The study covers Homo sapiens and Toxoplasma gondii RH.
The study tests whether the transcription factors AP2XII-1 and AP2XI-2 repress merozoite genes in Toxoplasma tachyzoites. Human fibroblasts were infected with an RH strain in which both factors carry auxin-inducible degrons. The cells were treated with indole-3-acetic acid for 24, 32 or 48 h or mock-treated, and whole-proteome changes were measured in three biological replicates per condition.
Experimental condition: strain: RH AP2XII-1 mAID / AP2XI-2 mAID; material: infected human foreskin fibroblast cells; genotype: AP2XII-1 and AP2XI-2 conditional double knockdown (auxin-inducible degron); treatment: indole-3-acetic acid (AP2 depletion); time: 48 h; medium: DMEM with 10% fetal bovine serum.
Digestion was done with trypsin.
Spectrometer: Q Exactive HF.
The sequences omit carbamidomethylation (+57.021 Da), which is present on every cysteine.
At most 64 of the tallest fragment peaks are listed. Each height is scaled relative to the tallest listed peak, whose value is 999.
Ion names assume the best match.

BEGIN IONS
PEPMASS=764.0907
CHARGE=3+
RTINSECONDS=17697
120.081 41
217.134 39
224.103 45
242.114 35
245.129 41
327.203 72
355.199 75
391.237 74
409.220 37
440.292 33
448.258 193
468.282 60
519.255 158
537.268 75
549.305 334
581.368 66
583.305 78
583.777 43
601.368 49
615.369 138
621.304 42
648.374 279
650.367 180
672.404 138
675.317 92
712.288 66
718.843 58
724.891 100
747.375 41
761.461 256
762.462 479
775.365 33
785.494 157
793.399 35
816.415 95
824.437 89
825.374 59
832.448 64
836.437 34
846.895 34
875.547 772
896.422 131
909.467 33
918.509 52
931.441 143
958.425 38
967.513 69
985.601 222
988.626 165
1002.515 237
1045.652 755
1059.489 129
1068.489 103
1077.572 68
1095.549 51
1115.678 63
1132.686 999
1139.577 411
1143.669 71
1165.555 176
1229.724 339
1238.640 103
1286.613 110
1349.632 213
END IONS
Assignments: y6 at 816.415, y8 +SV at 1002.515, y9 +H at 1139.577, y10 +V at 1238.640, y12^2+ +PL at 724.891, y14^2+ +TN at 832.448, Imm-F at 120.081
Sequence: LPFVAVTNPLVHSVYETYLK, 0.90
Modifications: none
Formula: C110H168N24O29
Calculated monoisotopic mass: 2289.2409 Da
Backbone bonds with an ion: 6 of 19
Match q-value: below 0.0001
Measured neutral mass: 2289.250 Da
Order taken from the database: L1-V6, T7-N8, P9-L10, S13-V14, Y15-K20
Further peaks fit a co-eluting peptide: VQDDEVGDGTTSVTVLAAELLR, 3+, precursor 763.39. Ions: y5 at 601.368, y6 at 672.404, y7 at 785.494, y9 at 985.601